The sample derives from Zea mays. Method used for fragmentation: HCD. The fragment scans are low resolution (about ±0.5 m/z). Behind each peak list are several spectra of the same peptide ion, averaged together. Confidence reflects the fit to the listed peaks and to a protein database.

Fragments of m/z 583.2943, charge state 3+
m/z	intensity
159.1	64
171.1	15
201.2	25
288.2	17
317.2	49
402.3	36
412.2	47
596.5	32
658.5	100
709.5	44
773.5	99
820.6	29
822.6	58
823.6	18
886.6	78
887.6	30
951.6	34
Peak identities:
* 412.2 = y3
* 773.5 = y6
* 886.6 = y7
* 658.5 = y12^2
* 159.1 = a2
* 887.6 = y7 M+1
ID: GEFVGGSDIILTM(+15.99)HQK 90%
Modified residues: oxidation on M13; Formula: C76H122N20O25S; Monoisotopic mass: 1746.8611 Da; Intensity explained: 54%; Cleavages seen: 4 of 15; Residues whose order the peaks leave open: G1-V4, G5-I9, L11-M13, H14-K16